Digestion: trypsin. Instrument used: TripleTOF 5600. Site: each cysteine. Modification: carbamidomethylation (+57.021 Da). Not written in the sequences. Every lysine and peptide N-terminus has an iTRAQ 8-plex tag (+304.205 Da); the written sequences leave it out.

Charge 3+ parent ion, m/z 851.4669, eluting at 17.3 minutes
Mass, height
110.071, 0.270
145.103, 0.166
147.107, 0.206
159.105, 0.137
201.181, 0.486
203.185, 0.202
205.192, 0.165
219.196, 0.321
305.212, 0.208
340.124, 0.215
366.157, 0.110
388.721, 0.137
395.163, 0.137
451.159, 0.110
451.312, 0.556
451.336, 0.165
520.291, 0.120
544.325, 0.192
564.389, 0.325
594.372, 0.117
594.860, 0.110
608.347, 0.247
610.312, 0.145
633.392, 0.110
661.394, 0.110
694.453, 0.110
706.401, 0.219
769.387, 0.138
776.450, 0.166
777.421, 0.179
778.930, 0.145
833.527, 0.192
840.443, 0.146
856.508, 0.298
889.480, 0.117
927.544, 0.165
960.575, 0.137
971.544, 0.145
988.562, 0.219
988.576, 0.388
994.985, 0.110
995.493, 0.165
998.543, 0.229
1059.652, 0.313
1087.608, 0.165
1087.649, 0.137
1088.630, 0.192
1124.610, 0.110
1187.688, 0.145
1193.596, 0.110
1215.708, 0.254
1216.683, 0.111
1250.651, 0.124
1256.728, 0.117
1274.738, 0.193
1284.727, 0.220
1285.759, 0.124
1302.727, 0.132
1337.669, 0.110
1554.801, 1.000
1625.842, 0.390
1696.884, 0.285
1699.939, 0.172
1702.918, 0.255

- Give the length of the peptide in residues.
  17 residues in total.

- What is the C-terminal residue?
  Residue: lysine (K).

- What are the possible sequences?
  {"AREDLVVQSHDAAYEIK": "99%"}

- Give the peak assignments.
  * 110.071 = imm. H
* 305.212 = intact tag
* 340.124 = internal-SHD
* 388.721 = b4++
* 451.312 = y1
* 544.325 = b7++
* 608.347 = b8++
* 633.392 = a3
* 661.394 = b3
* 769.387 = b11-NH3++
* 840.443 = b13-NH3++
* 856.508 = y4
* 927.544 = y5
* 960.575 = a6
* 971.544 = b6-NH3
* 988.576 = b6
* 994.985 = b15++
* 995.493 = b15++ M+1
* 1087.649 = b7
* 1215.708 = b8
* 1250.651 = y8
* 1274.738 = a9
* 1284.727 = b9-H2O
* 1302.727 = b9
* 1554.801 = b11
* 1625.842 = b12
* 1696.884 = b13

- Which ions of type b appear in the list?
  b3, b4, b6, b7, b8, b9, b11, b12, b13 and b15.

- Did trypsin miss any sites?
  1 found, after R2.

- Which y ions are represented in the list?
  y1, y4, y5 and y8.

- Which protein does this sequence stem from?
  Allene oxide synthase (Ahy_A03g016596, A0A445E3T0), residues 360 to 376; number of other genes with the same peptide: 1.